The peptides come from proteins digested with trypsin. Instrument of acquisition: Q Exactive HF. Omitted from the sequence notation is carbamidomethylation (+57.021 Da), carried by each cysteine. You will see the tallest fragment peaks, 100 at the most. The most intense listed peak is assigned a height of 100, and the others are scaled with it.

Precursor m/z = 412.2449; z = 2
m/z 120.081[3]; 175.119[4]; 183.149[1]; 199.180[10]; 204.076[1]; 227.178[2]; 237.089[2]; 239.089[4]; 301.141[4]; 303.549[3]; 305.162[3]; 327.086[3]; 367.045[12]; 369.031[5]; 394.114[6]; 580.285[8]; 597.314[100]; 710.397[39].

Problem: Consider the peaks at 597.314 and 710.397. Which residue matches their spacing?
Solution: The gap equals 113.083 and corresponds to leucine or isoleucine (L/I), which has a residue mass of 113.084.

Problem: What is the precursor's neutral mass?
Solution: The value is 822.475 Da, the product of (m/z − 1.00728) and 2.

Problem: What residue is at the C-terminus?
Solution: R (arginine).

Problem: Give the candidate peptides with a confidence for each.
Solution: LLGFAFR (high, 90%)

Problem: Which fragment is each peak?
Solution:
- 175.119: y1
- 597.314: y5
- 710.397: y6
- 227.178: b2
- 305.162: y2-NH3
- 580.285: y5-NH3
- 199.180: a2
- 120.081: imm(F)